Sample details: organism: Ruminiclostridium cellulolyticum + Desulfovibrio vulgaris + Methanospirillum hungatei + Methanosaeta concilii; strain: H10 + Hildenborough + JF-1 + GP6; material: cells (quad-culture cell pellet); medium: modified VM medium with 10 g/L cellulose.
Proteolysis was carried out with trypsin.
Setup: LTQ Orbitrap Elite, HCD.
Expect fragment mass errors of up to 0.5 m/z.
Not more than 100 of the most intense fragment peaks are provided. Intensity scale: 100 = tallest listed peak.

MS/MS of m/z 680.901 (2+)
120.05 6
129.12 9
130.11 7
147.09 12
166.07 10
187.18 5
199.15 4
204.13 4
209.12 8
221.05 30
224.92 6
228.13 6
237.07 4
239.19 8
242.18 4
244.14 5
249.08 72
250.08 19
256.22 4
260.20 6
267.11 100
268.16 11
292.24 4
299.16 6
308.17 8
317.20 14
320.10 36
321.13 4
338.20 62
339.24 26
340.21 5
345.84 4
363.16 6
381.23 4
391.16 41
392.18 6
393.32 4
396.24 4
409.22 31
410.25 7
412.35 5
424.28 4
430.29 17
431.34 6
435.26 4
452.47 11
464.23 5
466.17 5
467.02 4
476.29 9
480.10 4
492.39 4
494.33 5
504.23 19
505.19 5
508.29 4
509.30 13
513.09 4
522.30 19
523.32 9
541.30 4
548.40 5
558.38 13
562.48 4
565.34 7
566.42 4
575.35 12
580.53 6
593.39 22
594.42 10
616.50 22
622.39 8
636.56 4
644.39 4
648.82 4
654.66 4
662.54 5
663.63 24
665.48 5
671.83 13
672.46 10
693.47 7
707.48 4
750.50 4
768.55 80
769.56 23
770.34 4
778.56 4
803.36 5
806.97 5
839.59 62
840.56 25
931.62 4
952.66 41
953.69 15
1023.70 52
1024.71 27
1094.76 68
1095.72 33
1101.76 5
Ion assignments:
129.12	y1-H2O+
147.09	y1+
239.19	a2+
249.08	b2-H2O+
260.20	y2+
267.11	b2+
317.20	y3+
320.10	b3-H2O+
338.20	b3+
381.23	a4+
391.16	b4-H2O+
392.18	b4-H2O+ iso1
409.22	b4+
410.25	b4+ iso1
412.35	y4-H2O+
430.29	y4+
431.34	y4+ iso1
494.33	a5+
504.23	b5-H2O+
505.19	b5-H2O+ iso1
522.30	b5+
558.38	y5+
565.34	a6+
575.35	b6-H2O+
593.39	b6+
594.42	b6+ iso1
616.50	y12++
671.83	precursor-H2O++
750.50	y7-H2O+
768.55	y7+
769.56	y7+ iso1
839.59	y8+
840.56	y8+ iso1
931.62	b9+
952.66	y9+
953.69	y9+ iso1
1023.70	y10+
1024.71	y10+ iso1
1094.76	y11+
1095.72	y11+ iso1
1101.76	b11+
Best hit: EHAALAPLQLGIK
Match confidence: 0.99
PTMs: none | Chemical formula: C62H105N17O17 | Calculated monoisotopic mass: 1359.7874 Da | Matched intensity: 72% | Protein match: Aconitate hydratase (Ccel_2176, B8I485) | Position in protein: 536-548 | Taxon: Ruminiclostridium cellulolyticum